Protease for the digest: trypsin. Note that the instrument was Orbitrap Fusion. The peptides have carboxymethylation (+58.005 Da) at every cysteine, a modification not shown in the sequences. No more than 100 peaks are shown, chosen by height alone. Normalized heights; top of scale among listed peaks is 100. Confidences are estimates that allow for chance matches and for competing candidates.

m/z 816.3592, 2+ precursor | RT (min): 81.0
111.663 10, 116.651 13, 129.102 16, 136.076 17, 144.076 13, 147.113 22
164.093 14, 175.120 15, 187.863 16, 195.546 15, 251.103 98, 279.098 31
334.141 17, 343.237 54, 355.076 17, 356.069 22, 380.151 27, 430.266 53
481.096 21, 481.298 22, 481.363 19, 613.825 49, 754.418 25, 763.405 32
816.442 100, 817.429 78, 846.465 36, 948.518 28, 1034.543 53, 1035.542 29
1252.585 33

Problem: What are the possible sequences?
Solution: DYTGCSTSESLSPVK
Assignment confidence: almost certain, 99%
Next best: none

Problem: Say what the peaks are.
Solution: 251.103 [a2], 343.237 [y3], 430.266 [y4], 1034.543 [y10], 846.465 [y8], 1252.585 [y12], 279.098 [b2], 1035.542 [y10 M+1], 380.151 [b3], 147.113 [y1], 136.076 [immonium Y], 129.102 [y1-H2O]

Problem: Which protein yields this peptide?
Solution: Myelin protein zero-like protein 1 (MPZL1, O95297), residues 199 to 213.

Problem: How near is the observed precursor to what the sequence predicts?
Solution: The mass error is +0.4 ppm, as the calculated m/z is 816.3589.

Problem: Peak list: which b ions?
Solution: b2 and b3.

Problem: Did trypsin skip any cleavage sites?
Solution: None were missed.